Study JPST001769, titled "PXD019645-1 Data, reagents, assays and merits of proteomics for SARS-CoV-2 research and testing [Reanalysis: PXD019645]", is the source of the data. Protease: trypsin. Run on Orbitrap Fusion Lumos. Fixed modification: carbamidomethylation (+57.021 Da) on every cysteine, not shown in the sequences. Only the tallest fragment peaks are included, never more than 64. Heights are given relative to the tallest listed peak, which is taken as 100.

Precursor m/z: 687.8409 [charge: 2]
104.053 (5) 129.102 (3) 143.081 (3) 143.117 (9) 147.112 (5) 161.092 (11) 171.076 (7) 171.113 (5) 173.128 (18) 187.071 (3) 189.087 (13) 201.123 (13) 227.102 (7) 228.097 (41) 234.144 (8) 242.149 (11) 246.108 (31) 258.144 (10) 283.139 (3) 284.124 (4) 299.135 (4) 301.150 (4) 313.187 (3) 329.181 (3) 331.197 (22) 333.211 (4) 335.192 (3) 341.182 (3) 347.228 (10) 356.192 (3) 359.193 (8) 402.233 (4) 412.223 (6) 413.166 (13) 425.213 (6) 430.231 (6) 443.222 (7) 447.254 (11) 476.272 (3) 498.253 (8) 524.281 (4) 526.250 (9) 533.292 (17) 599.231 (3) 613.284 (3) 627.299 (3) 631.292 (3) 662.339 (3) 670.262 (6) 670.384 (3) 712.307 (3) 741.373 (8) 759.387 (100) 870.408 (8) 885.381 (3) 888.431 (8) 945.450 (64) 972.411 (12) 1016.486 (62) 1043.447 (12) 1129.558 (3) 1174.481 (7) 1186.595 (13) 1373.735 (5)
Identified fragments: 759.387 [y7] | 945.450 [y9] | 1016.486 [y10] | 228.097 [b3-H2O] | 246.108 [b3] | 331.197 [a4] | 173.128 [int LS-CO] | 533.292 [y5] | 413.166 [int GEPE] | 201.123 [int LS] | 189.087 [b2] | 1186.595 [y12] | 161.092 [a2] | 242.149 [int GLA] | 347.228 [y3] | 258.144 [int SGL] | 526.250 [int PEGEL] | 143.117 [int GL-CO] | 359.193 [b4] | 741.373 [y7-H2O] | 234.144 [y2] | 888.431 [y8] | 227.102 [int EP] | 171.076 [b2-H2O] | 412.223 [b5-H2O] | 430.231 [b5] | 147.112 [y1] | 171.113 [int GL] | 402.233 [a5] | 284.124 [int GEP] | 329.181 [int SGLA] | 187.071 [int GE] | 341.182 [b4-H2O] | 129.102 [y1-H2O] | 662.339 [y6] | 613.284 [int PEGELS] | 476.272 [y4]
First choice: TSGLAGEPEGELSK
Match probability: 0.99
Modified residues: none | Monoisotopic mass: 1373.6674 Da | Explained intensity: 80% | Backbone bonds with an ion: 12 of 13 | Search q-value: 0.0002 | Residues the ladder does not order: T1-S2